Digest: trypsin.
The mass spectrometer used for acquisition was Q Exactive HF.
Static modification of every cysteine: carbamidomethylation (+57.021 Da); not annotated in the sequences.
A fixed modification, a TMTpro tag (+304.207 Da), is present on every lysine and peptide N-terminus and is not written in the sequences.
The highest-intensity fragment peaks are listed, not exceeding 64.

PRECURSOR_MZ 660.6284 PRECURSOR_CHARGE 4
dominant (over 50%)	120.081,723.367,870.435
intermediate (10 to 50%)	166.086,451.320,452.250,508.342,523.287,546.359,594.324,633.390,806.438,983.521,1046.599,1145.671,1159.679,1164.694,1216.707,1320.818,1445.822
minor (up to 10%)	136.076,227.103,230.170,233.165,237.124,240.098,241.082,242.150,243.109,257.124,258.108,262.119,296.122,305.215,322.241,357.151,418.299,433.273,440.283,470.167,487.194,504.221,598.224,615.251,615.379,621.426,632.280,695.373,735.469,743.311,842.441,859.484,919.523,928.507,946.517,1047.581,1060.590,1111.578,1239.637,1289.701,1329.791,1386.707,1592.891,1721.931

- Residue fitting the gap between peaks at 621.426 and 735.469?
  Between the peaks lies a gap of 114.043, matching asparagine (N), for which the residue mass is 114.043.

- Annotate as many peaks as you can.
  y1+ +K at 451.320 | y2+ +G at 508.342 | y3+ +L at 621.426 | y4+ +N at 735.469 | y17++ at 1047.581 | b1+ +Q at 433.273 | b2+ +L at 546.359 | b3+ +S at 633.390 | b5+ +PE at 859.484 | b6+ +S at 946.517 | b3-H2O+ at 615.379 | b6-H2O+ at 928.507 | immonium F at 120.081 | tag ion at 305.215

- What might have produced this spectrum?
  QLSPESLGTLQFGELNLGK [very strong, 99%]

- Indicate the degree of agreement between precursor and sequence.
  The deviation from the calculated m/z of 660.6280 is +0.7 ppm.

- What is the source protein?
  Microtubule-associated protein 1A (Map1a, P34926), residues 1204 to 1222; the same sequence is also encoded elsewhere (other genes: 2).

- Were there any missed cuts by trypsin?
  No site was missed.